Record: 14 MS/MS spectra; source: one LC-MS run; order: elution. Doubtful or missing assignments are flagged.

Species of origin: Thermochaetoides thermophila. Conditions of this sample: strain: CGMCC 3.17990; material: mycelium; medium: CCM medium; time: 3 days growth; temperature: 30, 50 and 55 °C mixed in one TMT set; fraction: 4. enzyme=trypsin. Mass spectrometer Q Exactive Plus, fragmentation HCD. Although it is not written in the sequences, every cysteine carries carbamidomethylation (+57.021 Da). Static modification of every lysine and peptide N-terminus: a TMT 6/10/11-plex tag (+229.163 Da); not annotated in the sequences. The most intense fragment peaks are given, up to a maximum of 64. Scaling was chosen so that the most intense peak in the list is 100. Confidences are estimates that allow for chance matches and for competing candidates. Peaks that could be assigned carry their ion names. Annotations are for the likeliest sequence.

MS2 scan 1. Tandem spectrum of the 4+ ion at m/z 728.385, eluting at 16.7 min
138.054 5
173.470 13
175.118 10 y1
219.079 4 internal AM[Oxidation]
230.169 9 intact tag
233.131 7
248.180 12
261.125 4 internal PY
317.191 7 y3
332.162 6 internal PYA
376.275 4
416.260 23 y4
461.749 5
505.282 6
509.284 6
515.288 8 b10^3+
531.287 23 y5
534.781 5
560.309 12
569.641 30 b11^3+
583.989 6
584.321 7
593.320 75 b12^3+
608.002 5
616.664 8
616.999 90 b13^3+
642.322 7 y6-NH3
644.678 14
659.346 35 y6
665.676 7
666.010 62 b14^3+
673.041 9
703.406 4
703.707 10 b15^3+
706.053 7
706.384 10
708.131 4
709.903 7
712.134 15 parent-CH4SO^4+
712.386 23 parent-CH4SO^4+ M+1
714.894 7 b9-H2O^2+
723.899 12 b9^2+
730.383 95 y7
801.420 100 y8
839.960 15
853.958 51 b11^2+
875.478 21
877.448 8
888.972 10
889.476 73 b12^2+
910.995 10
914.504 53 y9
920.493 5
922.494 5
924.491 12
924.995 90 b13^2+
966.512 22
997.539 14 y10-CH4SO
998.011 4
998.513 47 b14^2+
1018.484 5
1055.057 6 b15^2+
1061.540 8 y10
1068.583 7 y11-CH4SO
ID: VKADRDESSPYAAM[Oxidation]LAAQDVAAR at M+1 (99%)
Monoisotopic mass: 2908.5119 Da | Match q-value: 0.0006

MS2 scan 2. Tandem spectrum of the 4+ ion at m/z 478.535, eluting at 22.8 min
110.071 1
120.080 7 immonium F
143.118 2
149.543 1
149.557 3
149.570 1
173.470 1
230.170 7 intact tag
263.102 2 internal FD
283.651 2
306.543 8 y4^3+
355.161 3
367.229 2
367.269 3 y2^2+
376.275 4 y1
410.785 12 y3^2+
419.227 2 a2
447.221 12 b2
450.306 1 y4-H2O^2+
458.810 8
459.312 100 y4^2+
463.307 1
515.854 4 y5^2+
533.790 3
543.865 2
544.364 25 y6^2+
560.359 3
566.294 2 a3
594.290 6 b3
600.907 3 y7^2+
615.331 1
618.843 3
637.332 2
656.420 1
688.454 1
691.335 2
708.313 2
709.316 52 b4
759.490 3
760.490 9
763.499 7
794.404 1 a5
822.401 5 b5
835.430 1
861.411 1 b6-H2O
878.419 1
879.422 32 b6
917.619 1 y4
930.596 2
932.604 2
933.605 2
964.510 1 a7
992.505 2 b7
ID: GCFDIGLPSKK at M+2 (99%)
Monoisotopic mass: 1908.1111 Da | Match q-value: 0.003

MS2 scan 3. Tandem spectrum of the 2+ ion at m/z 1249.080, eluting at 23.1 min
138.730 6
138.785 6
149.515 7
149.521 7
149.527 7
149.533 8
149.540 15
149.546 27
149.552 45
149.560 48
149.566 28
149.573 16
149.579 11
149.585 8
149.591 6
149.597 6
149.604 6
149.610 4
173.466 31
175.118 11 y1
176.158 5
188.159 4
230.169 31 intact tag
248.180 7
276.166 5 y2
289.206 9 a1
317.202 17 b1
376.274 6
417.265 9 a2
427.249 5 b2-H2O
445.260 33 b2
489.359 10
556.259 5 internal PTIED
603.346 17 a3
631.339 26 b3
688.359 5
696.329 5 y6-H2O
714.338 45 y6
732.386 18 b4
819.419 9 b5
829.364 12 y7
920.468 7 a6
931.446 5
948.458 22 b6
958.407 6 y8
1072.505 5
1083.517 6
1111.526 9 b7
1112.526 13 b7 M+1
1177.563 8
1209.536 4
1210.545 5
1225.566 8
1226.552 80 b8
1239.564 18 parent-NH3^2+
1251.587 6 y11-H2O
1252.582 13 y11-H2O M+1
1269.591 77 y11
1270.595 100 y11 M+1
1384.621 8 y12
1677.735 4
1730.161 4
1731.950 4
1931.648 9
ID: SQWTSEYDPTIEDSYSTTR at M+2 (99%)
Monoisotopic mass: 2494.1339 Da | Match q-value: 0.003

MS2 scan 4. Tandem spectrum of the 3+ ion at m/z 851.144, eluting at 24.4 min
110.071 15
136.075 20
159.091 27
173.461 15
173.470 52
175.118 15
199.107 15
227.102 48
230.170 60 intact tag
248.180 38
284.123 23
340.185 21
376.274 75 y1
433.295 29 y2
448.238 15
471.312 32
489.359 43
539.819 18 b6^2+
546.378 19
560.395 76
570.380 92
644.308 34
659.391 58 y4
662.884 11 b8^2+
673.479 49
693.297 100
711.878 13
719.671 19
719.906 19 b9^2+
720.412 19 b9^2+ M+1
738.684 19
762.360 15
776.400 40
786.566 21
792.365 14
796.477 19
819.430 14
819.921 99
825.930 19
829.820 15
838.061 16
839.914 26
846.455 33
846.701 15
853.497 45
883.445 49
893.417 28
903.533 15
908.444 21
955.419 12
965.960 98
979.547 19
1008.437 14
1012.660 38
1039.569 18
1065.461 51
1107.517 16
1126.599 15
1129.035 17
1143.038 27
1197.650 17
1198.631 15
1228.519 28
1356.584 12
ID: KFGATDFVNPN[Deamidated]QLPEGK at M+1 (40%); KFGATDFVNPNQ[Deamidated]LPEGK at M+1 (5%)

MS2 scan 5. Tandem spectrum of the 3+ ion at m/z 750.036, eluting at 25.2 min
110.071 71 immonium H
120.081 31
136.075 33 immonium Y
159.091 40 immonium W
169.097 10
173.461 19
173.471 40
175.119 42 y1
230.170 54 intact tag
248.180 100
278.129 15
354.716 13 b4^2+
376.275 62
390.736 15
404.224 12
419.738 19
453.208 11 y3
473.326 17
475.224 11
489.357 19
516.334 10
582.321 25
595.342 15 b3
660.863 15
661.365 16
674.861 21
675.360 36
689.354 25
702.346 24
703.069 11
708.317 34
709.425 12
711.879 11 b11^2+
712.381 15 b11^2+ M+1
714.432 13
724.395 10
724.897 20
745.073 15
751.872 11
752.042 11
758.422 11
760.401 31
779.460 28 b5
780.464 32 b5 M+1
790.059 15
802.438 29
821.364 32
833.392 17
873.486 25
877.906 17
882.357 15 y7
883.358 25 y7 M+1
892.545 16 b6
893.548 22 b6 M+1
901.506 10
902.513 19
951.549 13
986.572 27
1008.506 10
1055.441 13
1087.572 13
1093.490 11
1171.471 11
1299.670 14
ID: HVELALWDTAGQEDYDR at M+1 (70%)

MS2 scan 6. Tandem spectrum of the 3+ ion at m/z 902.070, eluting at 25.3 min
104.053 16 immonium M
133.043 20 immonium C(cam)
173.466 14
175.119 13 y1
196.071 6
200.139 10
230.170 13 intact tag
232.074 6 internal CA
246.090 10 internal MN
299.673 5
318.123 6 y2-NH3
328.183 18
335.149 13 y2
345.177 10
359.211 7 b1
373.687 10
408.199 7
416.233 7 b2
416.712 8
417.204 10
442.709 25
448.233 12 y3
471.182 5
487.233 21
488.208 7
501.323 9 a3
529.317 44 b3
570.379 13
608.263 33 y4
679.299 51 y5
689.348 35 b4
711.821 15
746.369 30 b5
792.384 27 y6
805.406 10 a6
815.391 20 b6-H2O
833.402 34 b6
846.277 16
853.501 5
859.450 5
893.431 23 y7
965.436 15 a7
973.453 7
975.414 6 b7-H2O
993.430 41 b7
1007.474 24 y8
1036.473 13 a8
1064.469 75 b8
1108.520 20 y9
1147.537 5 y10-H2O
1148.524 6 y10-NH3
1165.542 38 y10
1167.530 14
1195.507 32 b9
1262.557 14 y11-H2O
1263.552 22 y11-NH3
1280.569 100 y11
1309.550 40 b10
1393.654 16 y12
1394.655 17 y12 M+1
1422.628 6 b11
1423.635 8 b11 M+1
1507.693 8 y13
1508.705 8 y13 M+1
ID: EGICGSCAMNIN[Deamidated]GTNTLACLCR at M+2 (90%)
Monoisotopic mass: 2701.1953 Da

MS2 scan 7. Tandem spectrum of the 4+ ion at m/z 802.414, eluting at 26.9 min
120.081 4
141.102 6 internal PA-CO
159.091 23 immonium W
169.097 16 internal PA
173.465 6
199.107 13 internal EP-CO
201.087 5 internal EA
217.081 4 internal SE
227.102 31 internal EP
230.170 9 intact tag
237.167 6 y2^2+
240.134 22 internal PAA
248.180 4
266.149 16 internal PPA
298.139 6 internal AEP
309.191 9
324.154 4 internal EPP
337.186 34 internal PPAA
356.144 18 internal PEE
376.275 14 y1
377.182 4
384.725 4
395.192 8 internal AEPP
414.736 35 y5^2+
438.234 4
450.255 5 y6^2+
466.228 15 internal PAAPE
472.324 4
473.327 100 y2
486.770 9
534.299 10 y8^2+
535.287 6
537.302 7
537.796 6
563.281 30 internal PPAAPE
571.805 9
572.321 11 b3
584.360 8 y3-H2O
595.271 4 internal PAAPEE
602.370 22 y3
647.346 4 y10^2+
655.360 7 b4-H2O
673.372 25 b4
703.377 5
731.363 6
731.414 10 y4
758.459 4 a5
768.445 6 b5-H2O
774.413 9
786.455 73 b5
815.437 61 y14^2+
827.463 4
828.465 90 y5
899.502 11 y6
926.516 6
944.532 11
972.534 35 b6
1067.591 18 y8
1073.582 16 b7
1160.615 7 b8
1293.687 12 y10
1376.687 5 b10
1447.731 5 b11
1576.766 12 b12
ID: DNLTLWTSSEAEPPAAPEPAAPEEPK at M+1 (99%)
Monoisotopic mass: 3204.6232 Da | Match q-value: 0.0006

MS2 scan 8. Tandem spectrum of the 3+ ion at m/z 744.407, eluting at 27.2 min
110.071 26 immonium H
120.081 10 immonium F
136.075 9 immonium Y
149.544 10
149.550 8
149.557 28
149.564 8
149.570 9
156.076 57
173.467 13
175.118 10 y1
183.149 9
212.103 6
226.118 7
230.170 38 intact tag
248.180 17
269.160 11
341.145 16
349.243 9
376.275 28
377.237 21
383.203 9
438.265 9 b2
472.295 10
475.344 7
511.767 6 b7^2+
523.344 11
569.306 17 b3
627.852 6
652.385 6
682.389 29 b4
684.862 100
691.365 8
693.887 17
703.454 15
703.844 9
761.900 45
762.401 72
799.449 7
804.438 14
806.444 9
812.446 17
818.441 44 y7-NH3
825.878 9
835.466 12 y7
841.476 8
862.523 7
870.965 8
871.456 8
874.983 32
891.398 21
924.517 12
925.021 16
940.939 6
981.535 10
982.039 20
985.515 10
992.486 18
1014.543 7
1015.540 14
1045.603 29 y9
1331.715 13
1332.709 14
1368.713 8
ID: AHMLPNEYPITLTTFPR at M+1 (50%)

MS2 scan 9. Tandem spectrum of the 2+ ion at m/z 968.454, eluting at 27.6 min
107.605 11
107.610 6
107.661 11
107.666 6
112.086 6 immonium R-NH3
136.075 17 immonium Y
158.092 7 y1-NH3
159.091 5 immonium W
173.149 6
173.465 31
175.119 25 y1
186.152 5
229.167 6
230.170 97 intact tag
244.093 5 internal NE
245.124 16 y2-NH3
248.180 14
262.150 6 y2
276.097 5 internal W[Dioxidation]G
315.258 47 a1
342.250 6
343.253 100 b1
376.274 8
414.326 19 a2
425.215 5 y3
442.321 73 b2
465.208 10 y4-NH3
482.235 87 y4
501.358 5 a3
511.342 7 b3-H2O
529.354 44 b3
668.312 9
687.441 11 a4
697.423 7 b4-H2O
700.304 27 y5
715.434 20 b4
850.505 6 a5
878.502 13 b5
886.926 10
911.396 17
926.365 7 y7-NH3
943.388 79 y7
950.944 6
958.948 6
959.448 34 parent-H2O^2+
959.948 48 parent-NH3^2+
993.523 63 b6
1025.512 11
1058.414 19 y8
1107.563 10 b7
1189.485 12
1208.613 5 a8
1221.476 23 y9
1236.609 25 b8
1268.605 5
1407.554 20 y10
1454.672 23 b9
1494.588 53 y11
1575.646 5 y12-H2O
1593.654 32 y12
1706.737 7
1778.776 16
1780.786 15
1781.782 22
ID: LVSWYDNEW[Dioxidation]GYSR (90%)
Monoisotopic mass: 1934.9002 Da | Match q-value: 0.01

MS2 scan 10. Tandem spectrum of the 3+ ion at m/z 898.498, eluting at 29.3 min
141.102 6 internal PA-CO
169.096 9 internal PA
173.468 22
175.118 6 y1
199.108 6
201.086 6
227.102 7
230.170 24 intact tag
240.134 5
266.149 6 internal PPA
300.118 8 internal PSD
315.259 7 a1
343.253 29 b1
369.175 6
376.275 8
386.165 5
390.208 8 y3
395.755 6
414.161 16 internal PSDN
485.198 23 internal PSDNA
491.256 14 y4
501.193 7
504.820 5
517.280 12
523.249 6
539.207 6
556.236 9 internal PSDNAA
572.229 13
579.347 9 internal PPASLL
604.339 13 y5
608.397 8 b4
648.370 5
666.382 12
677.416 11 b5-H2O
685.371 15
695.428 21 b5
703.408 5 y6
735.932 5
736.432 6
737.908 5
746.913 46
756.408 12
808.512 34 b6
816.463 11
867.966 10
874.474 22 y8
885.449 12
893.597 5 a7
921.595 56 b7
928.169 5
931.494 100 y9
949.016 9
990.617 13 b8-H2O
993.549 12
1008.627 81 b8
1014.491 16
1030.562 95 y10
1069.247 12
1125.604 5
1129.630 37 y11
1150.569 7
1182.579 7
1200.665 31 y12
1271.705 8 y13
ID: IPPASLLSPSDNAAVVGGNVLTSQR at M+1 (99%)
Monoisotopic mass: 2691.4758 Da | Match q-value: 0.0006

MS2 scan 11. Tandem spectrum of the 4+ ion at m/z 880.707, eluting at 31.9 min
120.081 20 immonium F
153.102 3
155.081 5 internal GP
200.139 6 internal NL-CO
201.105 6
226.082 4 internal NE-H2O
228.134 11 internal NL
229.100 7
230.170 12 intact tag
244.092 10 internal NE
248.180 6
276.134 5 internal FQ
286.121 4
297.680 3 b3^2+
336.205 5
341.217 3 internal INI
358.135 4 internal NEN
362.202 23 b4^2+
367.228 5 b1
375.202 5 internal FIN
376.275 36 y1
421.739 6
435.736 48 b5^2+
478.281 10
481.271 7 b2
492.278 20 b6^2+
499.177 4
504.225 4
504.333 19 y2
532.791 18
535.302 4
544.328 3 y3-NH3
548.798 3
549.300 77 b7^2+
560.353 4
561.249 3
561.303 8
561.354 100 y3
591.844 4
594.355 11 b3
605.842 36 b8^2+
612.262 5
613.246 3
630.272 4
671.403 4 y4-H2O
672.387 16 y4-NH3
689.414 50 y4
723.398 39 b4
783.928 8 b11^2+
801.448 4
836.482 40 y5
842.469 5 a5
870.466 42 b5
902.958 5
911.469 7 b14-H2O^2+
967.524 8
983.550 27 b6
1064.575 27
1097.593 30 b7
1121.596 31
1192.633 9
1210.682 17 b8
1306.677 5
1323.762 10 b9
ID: HNLEFINILNEDGTLNENAGPM[Oxidation]FQGQK at M+2 (65%); HNLEFINILNEDGTLNENAGP[Oxidation]MFQGQK at M+2 (15%)
Same sequence; the site is what is uncertain.

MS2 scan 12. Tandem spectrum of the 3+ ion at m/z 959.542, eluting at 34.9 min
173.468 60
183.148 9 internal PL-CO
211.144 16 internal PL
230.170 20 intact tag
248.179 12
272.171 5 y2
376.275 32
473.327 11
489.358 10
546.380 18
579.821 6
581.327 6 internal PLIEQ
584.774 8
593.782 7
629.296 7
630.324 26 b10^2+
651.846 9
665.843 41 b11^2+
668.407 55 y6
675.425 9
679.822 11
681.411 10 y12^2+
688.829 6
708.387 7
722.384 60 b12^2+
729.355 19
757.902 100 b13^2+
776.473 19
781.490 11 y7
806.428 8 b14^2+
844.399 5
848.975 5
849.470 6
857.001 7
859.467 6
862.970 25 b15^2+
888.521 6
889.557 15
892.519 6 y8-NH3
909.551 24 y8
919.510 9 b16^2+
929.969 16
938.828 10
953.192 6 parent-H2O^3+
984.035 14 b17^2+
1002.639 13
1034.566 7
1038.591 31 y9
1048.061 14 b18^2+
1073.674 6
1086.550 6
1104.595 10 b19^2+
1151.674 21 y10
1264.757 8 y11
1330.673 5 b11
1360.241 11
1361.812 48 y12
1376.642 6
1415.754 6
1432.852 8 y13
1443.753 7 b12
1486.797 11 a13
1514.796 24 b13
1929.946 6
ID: SSGRPESLSEALAPLIEQIPSVLPR at M+1 (90%)
Monoisotopic mass: 2874.6018 Da | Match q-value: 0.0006

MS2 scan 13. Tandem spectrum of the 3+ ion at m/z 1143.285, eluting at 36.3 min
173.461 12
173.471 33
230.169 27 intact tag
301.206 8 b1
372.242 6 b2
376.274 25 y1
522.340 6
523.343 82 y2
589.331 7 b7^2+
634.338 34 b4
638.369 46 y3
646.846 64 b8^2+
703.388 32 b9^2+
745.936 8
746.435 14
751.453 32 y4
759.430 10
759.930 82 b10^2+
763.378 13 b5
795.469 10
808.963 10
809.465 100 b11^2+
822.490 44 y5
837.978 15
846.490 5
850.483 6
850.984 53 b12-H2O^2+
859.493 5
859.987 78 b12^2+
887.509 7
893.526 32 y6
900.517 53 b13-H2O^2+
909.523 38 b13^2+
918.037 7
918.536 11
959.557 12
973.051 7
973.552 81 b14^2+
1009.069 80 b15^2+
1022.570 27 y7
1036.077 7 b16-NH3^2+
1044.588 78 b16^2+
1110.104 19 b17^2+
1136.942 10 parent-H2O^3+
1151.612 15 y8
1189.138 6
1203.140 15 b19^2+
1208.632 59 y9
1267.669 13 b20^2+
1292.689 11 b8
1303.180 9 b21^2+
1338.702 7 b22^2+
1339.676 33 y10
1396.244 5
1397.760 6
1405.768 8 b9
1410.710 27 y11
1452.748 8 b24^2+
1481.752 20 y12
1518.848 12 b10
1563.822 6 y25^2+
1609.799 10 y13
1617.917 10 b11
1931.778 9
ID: AAFDEGKDLLVTVQAAMGEEAAIDFK at M+1 (99%)
Monoisotopic mass: 3425.8361 Da | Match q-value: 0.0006

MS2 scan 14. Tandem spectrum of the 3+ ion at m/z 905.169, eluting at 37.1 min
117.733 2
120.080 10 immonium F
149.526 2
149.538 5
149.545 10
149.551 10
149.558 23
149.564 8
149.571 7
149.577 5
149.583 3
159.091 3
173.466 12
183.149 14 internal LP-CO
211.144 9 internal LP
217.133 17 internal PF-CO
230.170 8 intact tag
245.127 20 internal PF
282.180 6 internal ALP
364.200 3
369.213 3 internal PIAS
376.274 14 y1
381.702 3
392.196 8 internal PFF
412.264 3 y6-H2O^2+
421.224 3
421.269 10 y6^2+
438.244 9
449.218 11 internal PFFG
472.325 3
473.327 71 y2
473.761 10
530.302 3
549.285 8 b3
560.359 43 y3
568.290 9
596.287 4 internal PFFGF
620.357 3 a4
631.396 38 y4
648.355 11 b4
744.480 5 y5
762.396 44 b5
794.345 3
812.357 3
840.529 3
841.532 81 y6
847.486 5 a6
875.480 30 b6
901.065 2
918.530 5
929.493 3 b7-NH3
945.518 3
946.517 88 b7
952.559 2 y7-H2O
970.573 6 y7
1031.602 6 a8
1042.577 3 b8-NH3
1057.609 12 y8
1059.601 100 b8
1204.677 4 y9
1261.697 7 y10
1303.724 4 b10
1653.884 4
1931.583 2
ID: N[Deamidated]GFVNLALPFFGFSEPIASPK at M+2 (90%)
Monoisotopic mass: 2710.4776 Da